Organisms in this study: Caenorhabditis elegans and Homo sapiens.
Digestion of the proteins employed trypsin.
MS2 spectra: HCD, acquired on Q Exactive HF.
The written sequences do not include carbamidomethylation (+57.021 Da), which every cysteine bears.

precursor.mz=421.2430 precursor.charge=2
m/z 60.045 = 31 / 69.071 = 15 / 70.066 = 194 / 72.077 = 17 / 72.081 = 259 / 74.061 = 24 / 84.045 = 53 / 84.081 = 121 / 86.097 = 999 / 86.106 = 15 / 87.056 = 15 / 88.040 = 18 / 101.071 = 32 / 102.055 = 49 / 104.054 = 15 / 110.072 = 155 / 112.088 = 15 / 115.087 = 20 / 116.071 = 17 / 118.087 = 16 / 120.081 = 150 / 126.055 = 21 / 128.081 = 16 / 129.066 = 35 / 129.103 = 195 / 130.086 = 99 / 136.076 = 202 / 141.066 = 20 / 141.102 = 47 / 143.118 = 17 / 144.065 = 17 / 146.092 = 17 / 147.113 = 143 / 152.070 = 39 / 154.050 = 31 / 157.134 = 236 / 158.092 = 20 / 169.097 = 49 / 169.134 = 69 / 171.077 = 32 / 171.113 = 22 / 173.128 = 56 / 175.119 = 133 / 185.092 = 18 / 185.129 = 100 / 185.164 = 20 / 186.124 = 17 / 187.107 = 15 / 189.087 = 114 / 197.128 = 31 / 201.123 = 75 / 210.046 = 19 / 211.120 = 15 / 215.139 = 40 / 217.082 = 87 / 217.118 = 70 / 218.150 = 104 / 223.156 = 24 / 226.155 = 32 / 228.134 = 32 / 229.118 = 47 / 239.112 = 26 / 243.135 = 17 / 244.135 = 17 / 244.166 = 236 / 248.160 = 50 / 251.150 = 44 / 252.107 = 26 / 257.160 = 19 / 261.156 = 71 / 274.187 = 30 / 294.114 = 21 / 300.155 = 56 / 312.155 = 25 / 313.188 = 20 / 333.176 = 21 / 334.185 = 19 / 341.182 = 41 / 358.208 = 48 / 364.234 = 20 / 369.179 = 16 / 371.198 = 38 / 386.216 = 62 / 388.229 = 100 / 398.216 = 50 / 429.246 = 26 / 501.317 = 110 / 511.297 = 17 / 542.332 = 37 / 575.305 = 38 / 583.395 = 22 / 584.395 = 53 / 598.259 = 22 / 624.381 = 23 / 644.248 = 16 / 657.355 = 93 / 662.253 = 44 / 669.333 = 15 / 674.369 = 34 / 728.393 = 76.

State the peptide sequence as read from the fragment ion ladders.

The neutral mass of the precursor (m/z 421.2430, 2+) is 840.471 Da.

y series | from C-terminus | start H2O + H+ (19.018):
y1 147.113: +128.095 = K
y2 244.166: +97.053 = P
y3 358.208: +114.042 = N
y4 429.246: +71.038 = A
y5 542.332: +113.086 = L/I
y6 657.355: +115.023 = D
y7 728.393: +71.038 = A
What remains between the final y ion and the whole peptide (MH+)? 113.09 = L/I

b ladder as read from the N-terminus, with a proton (1.007) as the base:
b2 185.129: +184.122 = a mass that would fit A + L/I
b3 300.155: +115.026 = D

The matched sequence, LADLANPK, has a theoretical mass of 840.471 Da. The masses do not tell L from I, so that choice is not read from the ladders.

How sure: confident, 99%
Peaks accounted for: 70.066 (imm P) | 84.081 (imm K-NH3) | 86.097 (imm L/I) | 87.056 (imm N) | 88.040 (imm D) | 129.103 (y(1)-H2O) | 130.086 (y(1)-NH3) | 147.113 (y(1)) | 157.134 (a(2)) | 185.129 (b(2)) | 226.155 (y(2)-H2O) | 244.166 (y(2)) | 300.155 (b(3)) | 341.182 (y(3)-NH3) | 358.208 (y(3)) | 429.246 (y(4)) | 542.332 (y(5)) | 657.355 (y(6)) | 728.393 (y(7))